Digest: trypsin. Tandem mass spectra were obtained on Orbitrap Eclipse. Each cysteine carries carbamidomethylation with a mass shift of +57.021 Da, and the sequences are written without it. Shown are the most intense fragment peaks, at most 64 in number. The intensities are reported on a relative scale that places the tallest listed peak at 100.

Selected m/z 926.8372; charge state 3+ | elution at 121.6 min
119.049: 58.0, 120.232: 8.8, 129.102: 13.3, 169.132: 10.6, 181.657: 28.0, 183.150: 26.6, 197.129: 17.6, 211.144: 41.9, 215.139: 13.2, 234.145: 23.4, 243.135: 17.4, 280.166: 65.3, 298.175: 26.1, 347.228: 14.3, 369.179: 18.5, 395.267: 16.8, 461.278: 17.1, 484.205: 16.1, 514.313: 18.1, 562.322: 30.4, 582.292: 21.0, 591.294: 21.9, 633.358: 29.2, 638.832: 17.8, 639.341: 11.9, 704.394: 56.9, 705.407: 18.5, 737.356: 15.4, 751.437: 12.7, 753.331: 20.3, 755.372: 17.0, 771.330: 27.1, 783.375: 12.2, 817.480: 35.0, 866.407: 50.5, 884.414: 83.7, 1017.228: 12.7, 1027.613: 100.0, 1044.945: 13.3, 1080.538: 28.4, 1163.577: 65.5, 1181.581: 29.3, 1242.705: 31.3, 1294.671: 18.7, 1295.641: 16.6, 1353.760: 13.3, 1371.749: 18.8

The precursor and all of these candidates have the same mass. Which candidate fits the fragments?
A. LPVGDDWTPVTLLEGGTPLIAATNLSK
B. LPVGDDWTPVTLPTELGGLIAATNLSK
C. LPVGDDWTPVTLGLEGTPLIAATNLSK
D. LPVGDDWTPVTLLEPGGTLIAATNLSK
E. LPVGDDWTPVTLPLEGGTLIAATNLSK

Option A, LPVGDDWTPVTLLEGGTPLIAATNLSK. Count the b and y ions that match: 17 for A, 13 for B, 15 for C, 15 for D and 13 for E.

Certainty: very high, 98%
Ion assignments: 129.102 y1-H2O | 169.132 PV-CO internal | 183.150 a2 | 197.129 PV internal | 211.144 b2 | 215.139 TL internal | 234.145 y2 | 243.135 LE internal | 280.166 TPV-H2O internal | 298.175 TPV internal | 347.228 y3 | 369.179 PVGD internal | 395.267 PLIA internal | 461.278 y4 | 484.205 PVGDD internal | 514.313 y10++ | 562.322 y5 | 633.358 y6 | 704.394 y7 | 755.372 a7 | 783.375 b7 | 817.480 y8 | 866.407 b8-H2O | 884.414 b8 | 1027.613 y10 | 1080.538 b10 | 1163.577 b11-H2O | 1181.581 b11 | 1242.705 y13 | 1294.671 b12 | 1371.749 y14